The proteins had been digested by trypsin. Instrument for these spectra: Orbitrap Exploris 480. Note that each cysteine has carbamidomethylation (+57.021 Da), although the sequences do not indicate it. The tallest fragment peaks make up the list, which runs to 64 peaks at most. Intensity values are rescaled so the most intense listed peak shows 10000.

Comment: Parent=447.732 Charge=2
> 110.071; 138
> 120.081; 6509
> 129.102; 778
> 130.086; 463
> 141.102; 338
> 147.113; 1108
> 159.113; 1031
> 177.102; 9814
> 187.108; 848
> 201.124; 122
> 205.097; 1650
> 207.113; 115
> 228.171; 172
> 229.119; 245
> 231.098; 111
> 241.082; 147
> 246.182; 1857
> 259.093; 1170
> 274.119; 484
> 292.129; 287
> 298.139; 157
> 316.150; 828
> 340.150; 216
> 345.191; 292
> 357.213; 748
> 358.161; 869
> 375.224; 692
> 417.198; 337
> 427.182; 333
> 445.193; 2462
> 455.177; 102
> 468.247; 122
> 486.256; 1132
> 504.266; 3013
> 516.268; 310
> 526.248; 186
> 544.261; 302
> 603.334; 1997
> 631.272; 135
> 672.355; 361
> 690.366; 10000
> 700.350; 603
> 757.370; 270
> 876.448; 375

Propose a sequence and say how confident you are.
* GFSVEEVK | 0.99

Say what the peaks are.
120.081  immonium F
129.102  y1-H2O
130.086  y1-NH3
147.113  y1
159.113  int. SV-CO
177.102  a2
187.108  int. SV
201.124  int. VE-CO
205.097  b2
228.171  y2-H2O
229.119  int. VE
231.098  int. EE-CO
241.082  int. EE-H2O
246.182  y2
259.093  int. EE
274.119  b3-H2O
292.129  b3
298.139  int. SVE-H2O
316.150  int. SVE
340.150  int. VEE-H2O
357.213  y3-H2O
358.161  int. VEE
375.224  y3
445.193  int. SVEE
486.256  y4-H2O
504.266  y4
603.334  y5
631.272  b6-H2O
672.355  y6-H2O
690.366  y6

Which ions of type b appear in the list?
b2 and b3.

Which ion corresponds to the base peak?
Ion y6 is the peak at m/z 690.366: the last 6 residues (SVEEVK), charge 1+.

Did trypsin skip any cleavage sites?
None were missed.